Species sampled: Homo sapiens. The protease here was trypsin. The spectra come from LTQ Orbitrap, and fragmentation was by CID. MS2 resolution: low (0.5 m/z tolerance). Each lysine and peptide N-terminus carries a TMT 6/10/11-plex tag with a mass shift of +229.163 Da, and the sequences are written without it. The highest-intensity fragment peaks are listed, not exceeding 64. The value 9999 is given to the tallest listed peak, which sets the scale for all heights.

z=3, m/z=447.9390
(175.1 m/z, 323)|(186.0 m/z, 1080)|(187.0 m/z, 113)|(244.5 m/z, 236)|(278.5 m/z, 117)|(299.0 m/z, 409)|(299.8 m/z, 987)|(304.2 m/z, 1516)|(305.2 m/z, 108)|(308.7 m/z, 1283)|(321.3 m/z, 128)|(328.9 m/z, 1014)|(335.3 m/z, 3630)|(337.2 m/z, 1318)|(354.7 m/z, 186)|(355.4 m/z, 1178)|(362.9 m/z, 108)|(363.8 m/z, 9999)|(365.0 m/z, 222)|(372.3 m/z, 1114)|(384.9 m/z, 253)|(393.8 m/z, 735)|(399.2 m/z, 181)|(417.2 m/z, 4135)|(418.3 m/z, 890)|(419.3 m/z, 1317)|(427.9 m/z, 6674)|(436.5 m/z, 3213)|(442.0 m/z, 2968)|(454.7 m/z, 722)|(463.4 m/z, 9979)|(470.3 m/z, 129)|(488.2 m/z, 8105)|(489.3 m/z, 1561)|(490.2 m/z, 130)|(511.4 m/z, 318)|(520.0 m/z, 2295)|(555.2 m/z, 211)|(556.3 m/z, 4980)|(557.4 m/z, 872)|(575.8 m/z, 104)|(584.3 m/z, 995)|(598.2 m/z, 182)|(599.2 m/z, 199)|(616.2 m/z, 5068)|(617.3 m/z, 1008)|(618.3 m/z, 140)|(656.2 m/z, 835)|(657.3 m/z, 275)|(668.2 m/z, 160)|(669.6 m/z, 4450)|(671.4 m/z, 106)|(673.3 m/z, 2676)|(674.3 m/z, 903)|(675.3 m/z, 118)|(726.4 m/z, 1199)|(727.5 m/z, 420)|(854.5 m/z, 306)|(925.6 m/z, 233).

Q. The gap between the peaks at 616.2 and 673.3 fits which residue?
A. A residue mass of 57.0, that of glycine (G), matches the observed gap of 57.1.

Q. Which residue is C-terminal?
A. It is arginine (R).

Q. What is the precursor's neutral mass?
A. Result 1340.795 Da; calc: (m/z − 1.00728) × 3.

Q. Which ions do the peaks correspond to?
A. 175.1 = y1 | 244.5 = y4^2 | 299.8 = y5-H2O^2 | 304.2 = y2 | 308.7 = y5^2 | 335.3 = b4^2 | 337.2 = y6^2 | 363.8 = b5^2 | 393.8 = y7^2 | 417.2 = y3 | 418.3 = y3 iso1 | 427.9 = b6^2 | 463.4 = b7^2 | 488.2 = y4 | 489.3 = y4 iso1 | 520.0 = b8^2 | 556.3 = b3 | 557.4 = b3 iso1 | 584.3 = b9^2 | 616.2 = y5 | 617.3 = y5 iso1 | 673.3 = y6 | 674.3 = y6 iso1 | 726.4 = b5 | 727.5 = b5 iso1 | 854.5 = b6 | 925.6 = b7

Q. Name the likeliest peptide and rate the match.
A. VLNLGQALER
Match confidence: 99%
Not ruled out: n/a

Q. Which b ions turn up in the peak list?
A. b3, b4, b5, b6, b7, b8 and b9.